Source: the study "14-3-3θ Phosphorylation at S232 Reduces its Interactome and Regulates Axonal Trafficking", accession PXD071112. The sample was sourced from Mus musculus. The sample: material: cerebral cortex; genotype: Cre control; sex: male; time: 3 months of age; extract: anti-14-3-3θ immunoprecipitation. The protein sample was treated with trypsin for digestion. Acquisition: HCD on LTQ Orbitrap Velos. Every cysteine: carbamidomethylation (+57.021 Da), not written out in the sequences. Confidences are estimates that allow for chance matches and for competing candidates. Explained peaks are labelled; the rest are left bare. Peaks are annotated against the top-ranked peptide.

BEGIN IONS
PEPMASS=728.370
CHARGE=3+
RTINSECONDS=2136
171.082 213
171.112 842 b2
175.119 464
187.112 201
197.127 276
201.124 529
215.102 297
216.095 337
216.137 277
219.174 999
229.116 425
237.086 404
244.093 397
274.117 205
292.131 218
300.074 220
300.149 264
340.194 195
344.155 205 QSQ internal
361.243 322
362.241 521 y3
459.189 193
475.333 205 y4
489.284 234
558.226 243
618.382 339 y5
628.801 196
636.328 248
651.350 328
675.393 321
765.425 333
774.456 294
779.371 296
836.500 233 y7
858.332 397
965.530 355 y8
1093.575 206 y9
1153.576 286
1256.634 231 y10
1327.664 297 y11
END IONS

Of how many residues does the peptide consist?
19 residues.

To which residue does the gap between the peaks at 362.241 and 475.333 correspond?
Gap of 113.092 observed, consistent with residue mass 113.084 for leucine or isoleucine (L/I).

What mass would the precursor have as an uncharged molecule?
From (m/z − 1.00728) × 3 we get 2182.088 Da.

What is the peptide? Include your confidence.
GIVDQSQQAYQEAFE[Methyl]ISKK
Reliability: 0.90